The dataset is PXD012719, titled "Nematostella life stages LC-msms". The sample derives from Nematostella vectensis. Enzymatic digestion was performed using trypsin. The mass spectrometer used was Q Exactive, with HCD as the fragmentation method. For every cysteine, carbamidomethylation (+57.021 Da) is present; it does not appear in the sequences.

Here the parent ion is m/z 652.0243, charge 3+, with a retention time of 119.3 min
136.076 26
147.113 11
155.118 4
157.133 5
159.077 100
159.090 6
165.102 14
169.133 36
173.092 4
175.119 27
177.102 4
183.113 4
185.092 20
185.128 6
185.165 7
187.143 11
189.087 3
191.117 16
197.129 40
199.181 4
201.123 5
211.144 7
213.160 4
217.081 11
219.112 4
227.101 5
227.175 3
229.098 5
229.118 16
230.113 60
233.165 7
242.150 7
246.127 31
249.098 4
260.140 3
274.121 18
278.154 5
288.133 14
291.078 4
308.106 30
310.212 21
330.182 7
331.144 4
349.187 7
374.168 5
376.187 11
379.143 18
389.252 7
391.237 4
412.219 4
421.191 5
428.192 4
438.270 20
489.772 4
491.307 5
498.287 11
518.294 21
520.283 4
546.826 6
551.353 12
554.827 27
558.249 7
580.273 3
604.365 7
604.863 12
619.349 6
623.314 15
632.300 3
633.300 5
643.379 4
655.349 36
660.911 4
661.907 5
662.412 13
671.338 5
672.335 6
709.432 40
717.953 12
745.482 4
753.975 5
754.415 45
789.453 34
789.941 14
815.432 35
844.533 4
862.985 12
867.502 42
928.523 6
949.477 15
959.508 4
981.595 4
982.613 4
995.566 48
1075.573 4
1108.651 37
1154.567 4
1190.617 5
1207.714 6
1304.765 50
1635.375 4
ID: TGAFCLPVIQIVHETIR
Conf.: 99%
Chemical formula: C88H144N24O24S
Calculated mass: 1953.0506 Da
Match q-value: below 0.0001
Source protein: ATP-dependent RNA helicase (NEMVEDRAFT_v1g199320, A7RMK9)
Protein's organism: Nematostella vectensis
Observed mass: 1953.051 Da
Residues whose order the peaks leave open: T1-G2, T15-I16
Marked peaks: [(159.077, "b2"), (169.133, "int PV-CO"), (175.119, "y1"), (185.165, "int VI-CO"), (191.117, "int AF-CO"), (197.129, "int PV"), (211.144, "int LP"), (213.160, "int VI"), (219.112, "int AF"), (230.113, "b3"), (242.150, "int IQ"), (246.127, "int CL-CO"), (274.121, "int CL"), (308.106, "int FC"), (310.212, "int LPV"), (379.143, "int AFC"), (389.252, "y3"), (421.191, "int FCL"), (438.270, "int PVIQ"), (489.772, "y8-NH3²⁺"), (498.287, "y8²⁺"), (518.294, "y4"), (551.353, "int PVIQI"), (554.827, "y9²⁺"), (604.365, "y10²⁺"), (655.349, "y5"), (709.432, "y12²⁺"), (754.415, "y6"), (789.453, "y13²⁺"), (862.985, "y14²⁺"), (867.502, "y7"), (959.508, "b9"), (995.566, "y8"), (1108.651, "y9"), (1207.714, "y10"), (1304.765, "y11")]